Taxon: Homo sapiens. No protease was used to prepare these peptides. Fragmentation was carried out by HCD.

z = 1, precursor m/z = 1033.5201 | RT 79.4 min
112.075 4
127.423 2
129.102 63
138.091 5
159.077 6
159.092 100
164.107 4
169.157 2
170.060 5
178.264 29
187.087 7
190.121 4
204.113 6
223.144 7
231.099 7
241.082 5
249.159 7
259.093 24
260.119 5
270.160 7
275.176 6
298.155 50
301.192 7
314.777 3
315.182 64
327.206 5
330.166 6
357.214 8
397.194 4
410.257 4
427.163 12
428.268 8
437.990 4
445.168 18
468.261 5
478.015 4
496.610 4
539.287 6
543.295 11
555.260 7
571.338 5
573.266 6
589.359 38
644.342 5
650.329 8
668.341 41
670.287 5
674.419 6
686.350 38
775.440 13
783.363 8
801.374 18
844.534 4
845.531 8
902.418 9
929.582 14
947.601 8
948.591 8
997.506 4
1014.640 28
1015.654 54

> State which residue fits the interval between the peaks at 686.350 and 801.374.
The spacing of 115.024 matches aspartate (D), whose residue mass is 115.027.

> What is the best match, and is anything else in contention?
EEWKLDTL 99%

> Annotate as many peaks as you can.
159.092: immonium W; 231.099: a2+; 259.093: b2+; 330.166: y3-H2O+; 357.214: int KLD; 428.268: int WKL; 445.168: b3+; 543.295: int WKLD; 555.260: b4-H2O+; 571.338: y5-H2O+; 573.266: b4+; 589.359: y5+; 668.341: b5-H2O+; 686.350: b5+; 775.440: y6+; 783.363: b6-H2O+; 801.374: b6+; 902.418: b7+